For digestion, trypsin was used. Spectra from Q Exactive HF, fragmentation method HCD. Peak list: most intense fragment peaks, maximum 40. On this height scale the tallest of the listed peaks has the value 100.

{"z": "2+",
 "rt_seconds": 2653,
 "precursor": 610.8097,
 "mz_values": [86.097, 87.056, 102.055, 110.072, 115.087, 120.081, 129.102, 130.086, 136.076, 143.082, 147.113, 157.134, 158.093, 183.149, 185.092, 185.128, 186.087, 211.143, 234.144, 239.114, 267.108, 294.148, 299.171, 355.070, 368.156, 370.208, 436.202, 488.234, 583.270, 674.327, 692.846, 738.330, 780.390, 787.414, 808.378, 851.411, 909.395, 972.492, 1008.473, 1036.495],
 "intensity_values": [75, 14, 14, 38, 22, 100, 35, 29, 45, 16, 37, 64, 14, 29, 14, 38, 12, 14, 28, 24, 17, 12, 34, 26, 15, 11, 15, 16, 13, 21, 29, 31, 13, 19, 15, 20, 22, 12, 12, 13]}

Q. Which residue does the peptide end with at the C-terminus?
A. Residue: lysine (K).

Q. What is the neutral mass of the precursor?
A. 1219.605 Da = 2 × (m/z − 1.00728).

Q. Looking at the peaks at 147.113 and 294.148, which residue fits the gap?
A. The distance between the peaks is 147.035, which fits the residue mass of methionine (M) with oxidation, 147.035.

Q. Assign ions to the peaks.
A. imm L/I = 86.10, a2 = 157.13, b2 = 185.13, y1 = 147.11, y1-H2O = 129.10, b3 = 299.17, y6 = 738.33, y1-NH3 = 130.09, y6-CH4SO = 674.33, y7 = 851.41, y7-CH4SO = 787.41, imm N = 87.06, y9 = 1036.50, y2 = 294.15, y9-CH4SO = 972.49, b4 = 370.21

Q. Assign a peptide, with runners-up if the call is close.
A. ALNALC(cam)NGLM(ox)K
Match confidence: 0.99

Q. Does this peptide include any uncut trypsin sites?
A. There are none.

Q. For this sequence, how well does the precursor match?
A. Against the calculated m/z of 610.8099, the error is -0.4 ppm.